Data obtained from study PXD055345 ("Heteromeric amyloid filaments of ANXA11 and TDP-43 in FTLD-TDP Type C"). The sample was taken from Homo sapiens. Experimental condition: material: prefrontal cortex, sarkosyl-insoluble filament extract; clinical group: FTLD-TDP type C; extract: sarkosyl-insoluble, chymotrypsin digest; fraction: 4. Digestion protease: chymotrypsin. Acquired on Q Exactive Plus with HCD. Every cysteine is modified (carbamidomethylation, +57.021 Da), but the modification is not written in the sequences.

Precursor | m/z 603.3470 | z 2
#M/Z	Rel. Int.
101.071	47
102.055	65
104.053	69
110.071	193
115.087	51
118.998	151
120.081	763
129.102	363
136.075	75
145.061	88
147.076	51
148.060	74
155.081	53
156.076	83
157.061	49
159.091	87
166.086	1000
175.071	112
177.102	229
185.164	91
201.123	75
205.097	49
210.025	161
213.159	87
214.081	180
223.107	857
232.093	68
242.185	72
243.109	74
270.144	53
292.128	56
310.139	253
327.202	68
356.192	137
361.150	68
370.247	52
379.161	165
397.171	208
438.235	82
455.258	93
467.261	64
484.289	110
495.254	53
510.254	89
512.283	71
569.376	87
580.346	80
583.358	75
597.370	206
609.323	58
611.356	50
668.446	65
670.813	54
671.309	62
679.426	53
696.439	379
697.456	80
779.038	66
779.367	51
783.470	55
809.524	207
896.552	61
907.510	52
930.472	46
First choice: IKQNIVISSGF
Estimated confidence: 0.98
Elemental formula: C55H92N14O16 | Calculated monoisotopic mass: 1204.6816 Da | Error: -1.8 ppm | Intensity explained: 70% | Backbone bonds with an ion: 9 of 10 | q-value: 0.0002 | Protein match: FUN14 domain-containing protein 1 (FUNDC1, Q8IVP5) | Position in protein: 135-145 | Organism: Homo sapiens | Precursor neutral mass: 1204.679 Da
Peak labels: 166.086 [y1] | 223.107 [y2] | 310.139 [y3] | 397.171 [y4] | 510.254 [y5] | 609.323 [y6] | 242.185 [b2] | 370.247 [b3] | 484.289 [b4] | 597.370 [b5] | 696.439 [b6] | 809.524 [b7] | 896.552 [b8] | 205.097 [y2-H2O] | 292.128 [y3-H2O] | 379.161 [y4-H2O] | 467.261 [b4-NH3] | 580.346 [b5-NH3] | 569.376 [a5] | 668.446 [a6] | 145.061 [internal SG] | 147.076 [internal SS-CO] | 157.061 [internal SS-H2O] | 175.071 [internal SS] | 185.164 [internal IV-CO] | 201.123 [internal IS] | 213.159 [internal IV] | 214.081 [internal SSG-H2O] | 232.093 [internal SSG] | 243.109 [internal QN] | 327.202 [internal NIV] | 356.192 [internal QNI] | 455.258 [internal QNIV] | 101.071 [Imm-Q] | 120.081 [Imm-F]